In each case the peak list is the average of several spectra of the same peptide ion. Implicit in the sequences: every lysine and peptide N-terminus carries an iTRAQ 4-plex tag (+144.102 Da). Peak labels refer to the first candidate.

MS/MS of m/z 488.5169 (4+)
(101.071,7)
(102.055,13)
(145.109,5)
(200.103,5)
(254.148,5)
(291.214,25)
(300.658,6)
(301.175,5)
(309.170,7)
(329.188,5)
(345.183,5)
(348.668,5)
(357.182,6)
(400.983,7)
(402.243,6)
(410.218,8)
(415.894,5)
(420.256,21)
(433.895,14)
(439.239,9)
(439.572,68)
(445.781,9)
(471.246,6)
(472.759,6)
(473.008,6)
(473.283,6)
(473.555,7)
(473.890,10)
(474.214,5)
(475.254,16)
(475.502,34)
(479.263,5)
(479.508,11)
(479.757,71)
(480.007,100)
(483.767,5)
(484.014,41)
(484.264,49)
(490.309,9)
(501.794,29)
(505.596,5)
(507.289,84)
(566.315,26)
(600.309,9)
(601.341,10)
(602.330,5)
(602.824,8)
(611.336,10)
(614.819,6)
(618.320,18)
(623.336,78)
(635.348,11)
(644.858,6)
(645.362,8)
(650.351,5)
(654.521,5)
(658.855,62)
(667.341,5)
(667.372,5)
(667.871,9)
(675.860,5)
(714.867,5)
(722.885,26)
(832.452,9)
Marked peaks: 291.214 y(1)+ +K; 420.256 y(2)+ +E; 507.289 y(3)+ +S; 254.148 y(3)++; 635.348 y(4)+ +Q; 611.336 y(8)++; 675.860 y(9)++ +E; 473.283 b(3)+ +ITN; 601.341 b(4)+ +Q; 501.794 b(6)++ +EK; 566.315 b(7)++ +E; 623.336 b(8)++ +N; 658.855 b(9)++ +A; 722.885 b(10)++ +Q; 402.243 y(2)-H2O+; 618.320 y(4)-NH3+; 309.170 y(4)-H2O++; 345.183 y(5)-NH3++; 602.330 y(8)-H2O++; 602.824 y(8)-NH3++; 667.341 y(9)-NH3++; 614.819 b(8)-NH3++; 484.014 precursor-H2O++++; 484.264 precursor-NH3++++; 200.103 internal AQ; 101.071 imm Q; 102.055 imm E; 145.109 tag ion
Best candidate: ITNQEKENAQSEK - secure, 99%
Modifications: only the fixed ones
Calculated mass: 1950.0384 Da
Residues the ladder does not order: I1-N3

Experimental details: The analysed material came from Plasmodium falciparum. Peptide fragmentation: HCD.